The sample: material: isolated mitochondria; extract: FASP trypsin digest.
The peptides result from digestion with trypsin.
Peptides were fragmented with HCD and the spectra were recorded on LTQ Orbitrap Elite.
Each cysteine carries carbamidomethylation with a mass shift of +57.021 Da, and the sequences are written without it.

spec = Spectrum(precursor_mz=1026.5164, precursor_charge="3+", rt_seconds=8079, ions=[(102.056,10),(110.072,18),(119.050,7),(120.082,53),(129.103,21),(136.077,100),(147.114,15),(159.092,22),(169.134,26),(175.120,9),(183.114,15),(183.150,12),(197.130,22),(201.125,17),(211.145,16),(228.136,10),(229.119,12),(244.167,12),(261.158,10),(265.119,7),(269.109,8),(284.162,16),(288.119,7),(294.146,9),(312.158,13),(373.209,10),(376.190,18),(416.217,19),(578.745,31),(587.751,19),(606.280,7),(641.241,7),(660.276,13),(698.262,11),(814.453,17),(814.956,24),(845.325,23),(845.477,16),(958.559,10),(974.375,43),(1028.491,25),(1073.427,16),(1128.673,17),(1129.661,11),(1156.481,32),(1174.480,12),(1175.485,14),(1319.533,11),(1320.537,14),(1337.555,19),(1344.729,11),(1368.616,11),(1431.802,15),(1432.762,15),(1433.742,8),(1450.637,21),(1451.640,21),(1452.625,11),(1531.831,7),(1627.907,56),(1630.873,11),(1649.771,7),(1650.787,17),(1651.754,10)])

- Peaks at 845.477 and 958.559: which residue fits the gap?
  The two peaks differ by 113.082; this matches leucine or isoleucine (L/I), residue mass 113.084.

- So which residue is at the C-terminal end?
  K = lysine.

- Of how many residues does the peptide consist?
  The peptide is 27 residues long.

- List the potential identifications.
  HMQDEGFEVTYLPVSSEGLINLDDLKK, almost certain, 99%

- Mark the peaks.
  imm. E (102.056); imm. H (110.072); imm. F (120.082); y1-H2O (129.103); imm. Y (136.077); y1 (147.114); internal-PV-CO (169.134); internal-VT-H2O (183.114); internal-LP-CO (183.150); internal-PV (197.130); internal-VT (201.125); internal-LP (211.145); internal-IN (228.136); internal-EV (229.119); internal-TY (265.119); b2 (269.109); internal-PVS (284.162); internal-FEV (376.190); b10-H2O²⁺ (578.745); b10²⁺ (587.751); b5 (641.241); b11-H2O²⁺ (660.276); b6 (698.262); y15²⁺ (814.453); y15²⁺ isotope (814.956); b7 (845.325); y7 (845.477); y8 (958.559); b8 (974.375); b9 (1073.427); y10 (1128.673); b10-H2O (1156.481); b10 (1174.480); b10 isotope (1175.485); b11-H2O (1319.533); b11-NH3 (1320.537); b11 (1337.555); y12 (1344.729); y13 (1431.802); b12 (1450.637); b12 isotope (1451.640); y15 (1627.907)

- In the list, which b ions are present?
  b2, b5, b6, b7, b8, b9, b10, b11 and b12.